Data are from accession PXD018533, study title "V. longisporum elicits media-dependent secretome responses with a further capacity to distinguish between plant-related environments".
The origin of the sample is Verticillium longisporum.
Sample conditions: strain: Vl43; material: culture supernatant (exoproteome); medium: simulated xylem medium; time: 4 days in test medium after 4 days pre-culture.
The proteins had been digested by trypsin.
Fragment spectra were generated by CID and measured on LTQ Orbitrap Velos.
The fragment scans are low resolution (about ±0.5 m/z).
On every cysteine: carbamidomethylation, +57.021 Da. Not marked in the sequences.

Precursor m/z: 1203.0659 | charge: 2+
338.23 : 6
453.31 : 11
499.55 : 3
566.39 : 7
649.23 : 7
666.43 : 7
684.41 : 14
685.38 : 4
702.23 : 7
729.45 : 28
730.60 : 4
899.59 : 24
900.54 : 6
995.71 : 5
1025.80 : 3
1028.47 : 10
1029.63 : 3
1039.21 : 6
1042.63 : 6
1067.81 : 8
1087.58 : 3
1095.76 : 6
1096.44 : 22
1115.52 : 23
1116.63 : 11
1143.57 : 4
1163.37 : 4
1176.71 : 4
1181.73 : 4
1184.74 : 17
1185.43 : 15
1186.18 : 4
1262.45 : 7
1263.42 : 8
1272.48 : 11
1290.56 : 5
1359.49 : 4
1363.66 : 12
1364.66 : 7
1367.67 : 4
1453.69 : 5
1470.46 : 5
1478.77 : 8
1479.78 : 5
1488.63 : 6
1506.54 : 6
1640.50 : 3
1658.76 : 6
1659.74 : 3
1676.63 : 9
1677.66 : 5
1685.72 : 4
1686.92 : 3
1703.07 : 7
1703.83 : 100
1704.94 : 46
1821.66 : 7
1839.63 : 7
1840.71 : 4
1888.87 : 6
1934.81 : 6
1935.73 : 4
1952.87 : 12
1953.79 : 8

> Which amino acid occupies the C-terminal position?
R, that is, arginine.

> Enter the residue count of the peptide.
22 residues.

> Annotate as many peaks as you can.
y2 at 338.23, y3 at 453.31, y4 at 566.39, y5 at 729.45, y7 at 899.59, y8 at 1028.47, y9 at 1115.52, y11 at 1363.66, y14 at 1703.83, y16 at 1888.87, y17(2+) at 995.71, y18(2+) at 1039.21, y20(2+) at 1096.44, b8 at 702.23, b11 at 1042.63, b12 at 1143.57, b13 at 1290.56, b15 at 1506.54, b17 at 1676.63, b19 at 1952.87, y14-H2O at 1685.72, b8-H2O at 684.41, b13-H2O at 1272.48, b14-H2O at 1359.49, b15-H2O at 1488.63, b17-H2O at 1658.76, b19-H2O at 1934.81, y5 M+1 at 730.60, y7 M+1 at 900.54, y8 M+1 at 1029.63, y9 M+1 at 1116.63, y11 M+1 at 1364.66, b17 M+1 at 1677.66, y14 M+1 at 1704.94, b19-H2O M+1 at 1935.73, b19 M+1 at 1953.79

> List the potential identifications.
LTGGSTGQPQDTFSEGLYIDYR, 99%

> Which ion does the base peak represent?
What appears at m/z 1703.83 is y14, namely the last 14 residues (PQDTFSEGLYIDYR), charge 1+.

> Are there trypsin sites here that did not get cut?
Missed cleavages: none.

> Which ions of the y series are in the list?
y2, y3, y4, y5, y7, y8, y9, y11, y14, y16, y17, y18 and y20.

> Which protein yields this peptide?
beta-glucosidase (BN1708_005852, A0A0G4MEI7), residues 623 to 644 (not unique: other genes encoding it, 5).